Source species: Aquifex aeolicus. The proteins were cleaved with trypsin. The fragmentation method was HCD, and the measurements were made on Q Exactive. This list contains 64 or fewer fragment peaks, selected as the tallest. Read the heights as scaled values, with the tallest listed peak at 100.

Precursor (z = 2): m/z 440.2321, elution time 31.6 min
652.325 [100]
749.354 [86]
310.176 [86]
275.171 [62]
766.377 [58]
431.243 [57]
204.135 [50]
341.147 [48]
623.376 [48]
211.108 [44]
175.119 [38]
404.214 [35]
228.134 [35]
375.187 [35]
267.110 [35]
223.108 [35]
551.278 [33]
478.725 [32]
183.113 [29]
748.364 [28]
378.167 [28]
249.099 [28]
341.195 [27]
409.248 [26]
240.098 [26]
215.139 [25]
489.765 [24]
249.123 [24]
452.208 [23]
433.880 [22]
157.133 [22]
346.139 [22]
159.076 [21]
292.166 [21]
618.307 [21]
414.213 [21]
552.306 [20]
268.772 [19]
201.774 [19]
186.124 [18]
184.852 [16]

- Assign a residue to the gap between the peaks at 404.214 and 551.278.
  The spacing comes out at 147.064. That corresponds to phenylalanine (F), residue mass 147.068.

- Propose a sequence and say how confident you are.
  LNTFEAGK
Assignment confidence: near certain, 99%

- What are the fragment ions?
  186.124 y2-H2O; 204.135 y2; 211.108 b2-NH3; 228.134 b2; 275.171 y3; 378.167 internal TFE; 404.214 y4; 551.278 y5; 652.325 y6; 748.364 y7-H2O; 749.354 y7-NH3; 766.377 y7

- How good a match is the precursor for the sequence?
  By calculation the m/z is 440.2322, which means an error of -0.2 ppm.

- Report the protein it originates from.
  tRNA pseudouridine synthase B (truB, O66922), residues 236 to 243.

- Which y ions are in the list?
  y2, y3, y4, y5, y6 and y7.